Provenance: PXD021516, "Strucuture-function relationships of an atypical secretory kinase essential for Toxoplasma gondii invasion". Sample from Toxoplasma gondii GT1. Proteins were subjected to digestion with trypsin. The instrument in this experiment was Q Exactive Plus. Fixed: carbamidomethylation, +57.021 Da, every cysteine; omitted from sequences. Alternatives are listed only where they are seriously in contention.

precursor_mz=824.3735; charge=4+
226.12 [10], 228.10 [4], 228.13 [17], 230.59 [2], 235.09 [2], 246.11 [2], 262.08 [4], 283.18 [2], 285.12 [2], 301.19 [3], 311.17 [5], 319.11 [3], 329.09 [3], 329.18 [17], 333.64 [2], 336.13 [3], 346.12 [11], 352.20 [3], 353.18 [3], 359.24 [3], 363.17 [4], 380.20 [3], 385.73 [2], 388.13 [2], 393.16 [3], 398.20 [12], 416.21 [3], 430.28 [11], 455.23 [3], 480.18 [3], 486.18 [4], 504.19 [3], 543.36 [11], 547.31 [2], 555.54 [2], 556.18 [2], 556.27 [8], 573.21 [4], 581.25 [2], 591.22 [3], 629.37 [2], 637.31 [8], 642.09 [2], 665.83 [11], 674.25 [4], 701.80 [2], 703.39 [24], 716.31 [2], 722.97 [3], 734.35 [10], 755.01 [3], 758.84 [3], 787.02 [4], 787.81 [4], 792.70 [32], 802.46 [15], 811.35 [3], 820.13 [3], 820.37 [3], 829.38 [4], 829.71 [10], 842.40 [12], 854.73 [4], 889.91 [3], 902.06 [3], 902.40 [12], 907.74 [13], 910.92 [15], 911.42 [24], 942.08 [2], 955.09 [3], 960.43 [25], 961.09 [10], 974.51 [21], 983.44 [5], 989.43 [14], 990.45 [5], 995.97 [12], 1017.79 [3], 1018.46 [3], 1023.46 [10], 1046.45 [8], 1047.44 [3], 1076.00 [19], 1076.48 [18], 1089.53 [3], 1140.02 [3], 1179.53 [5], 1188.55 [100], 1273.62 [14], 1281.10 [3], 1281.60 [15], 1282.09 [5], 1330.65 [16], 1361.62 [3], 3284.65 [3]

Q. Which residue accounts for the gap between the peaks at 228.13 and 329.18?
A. A gap of 101.05 fits threonine (T), residue mass 101.05.

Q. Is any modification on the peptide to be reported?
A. No.

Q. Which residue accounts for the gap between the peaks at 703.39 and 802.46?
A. Peak-to-peak difference 99.07; matches valine (V), residue mass 99.07.

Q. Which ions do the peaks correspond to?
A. internal QP = 226.12, internal TSG-H2O = 228.10, b3+ = 228.13, internal TSG = 246.11, internal TC = 262.08, a4+ = 301.19, b4-H2O+ = 311.17, internal GTC = 319.11, b4+ = 329.18, internal CGQ = 346.12, y6++ = 352.20, y3+ = 359.24, b5-H2O+ = 398.20, b5+ = 416.21, y4+ = 430.28, b6-H2O+ = 455.23, y5+ = 543.36, b7-H2O+ = 556.27, y12++ = 637.31, y13++ = 665.83, y6+ = 703.39, b8-H2O+ = 716.31, y14++ = 734.35, y22+++ = 792.70, y7+ = 802.46, p-NH3++++ = 820.13, y16++ = 842.40, y17-NH3++ = 902.40, y25+++ = 907.74, y17++ = 910.92, y17++ iso1 = 911.42, y27+++ = 960.43, y9+ = 974.51, y28+++ = 989.43, y19++ = 995.97, y20++ = 1076.00, y10+ = 1089.53, y21++ = 1140.02, y22-H2O++ = 1179.53, y22++ = 1188.55, y12+ = 1273.62, y24++ = 1281.10, y13+ = 1330.65

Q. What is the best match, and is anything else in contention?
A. GGLTSGTCGQPQCAVHSEHGPSDGDVCLAALR
How sure: 99%

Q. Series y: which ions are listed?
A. y3, y4, y5, y6, y7, y9, y10, y12, y13, y14, y16, y17, y19, y20, y21, y22, y24, y25, y27 and y28.